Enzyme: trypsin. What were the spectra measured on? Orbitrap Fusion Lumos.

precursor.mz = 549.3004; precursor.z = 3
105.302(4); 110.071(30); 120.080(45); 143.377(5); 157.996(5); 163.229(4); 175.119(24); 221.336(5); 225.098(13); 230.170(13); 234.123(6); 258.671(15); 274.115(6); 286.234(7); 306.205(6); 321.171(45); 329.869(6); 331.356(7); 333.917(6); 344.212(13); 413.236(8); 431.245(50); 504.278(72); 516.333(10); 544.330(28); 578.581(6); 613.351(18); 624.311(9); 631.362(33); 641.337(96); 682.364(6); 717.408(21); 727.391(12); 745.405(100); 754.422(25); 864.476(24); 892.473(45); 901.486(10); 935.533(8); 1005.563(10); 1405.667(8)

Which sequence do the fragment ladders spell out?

For precursor m/z 549.3004 and charge 3+: neutral mass 1644.879 Da.

The y ladder begins at 19.018 (water plus a proton) and is read from the C-terminus:
y1 175.119: +156.101 = R
y 504.278: +329.159 = a gap, left open
y 641.337: +137.059 = H
y 754.422: +113.085 = L/I
y 901.486: +147.064 = F
Final y -> MH+: 744.40 = a gap, left open

From a start of one proton (1.007), the b ions read from the N-terminal end:
b1 344.212: +343.205 = N with the terminal +229.16
b2 431.245: +87.033 = S
b3 544.330: +113.085 = L/I
b4 631.362: +87.032 = S
b5 745.405: +114.043 = N
b6 892.473: +147.068 = F
b7 1005.563: +113.090 = L/I

Putting the steps together: [TMT6plex]-NSLSNFLH[gap 329.159]R. This is not a full sequence. L is written for L/I.

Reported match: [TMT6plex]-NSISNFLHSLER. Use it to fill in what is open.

SLE weighs 329.159, for the gap of 329.159.
Peptide mass: 1644.879 Da (calculated).

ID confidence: 0.99
Assignments:
b5	745.405
y5	641.337
y4	504.278
b2	431.245
y5++	321.171
b6	892.473
imm. F	120.080
b4	631.362
imm. H	110.071
b3	544.330
y6	754.422
y1	175.119
a6	864.476
a5	717.408
b4-H2O	613.351
tag ion	230.170
b1	344.212
internal HS	225.098
b5-H2O	727.391
a3	516.333
y7	901.486
b7	1005.563
y5-NH3	624.311
b2-H2O	413.236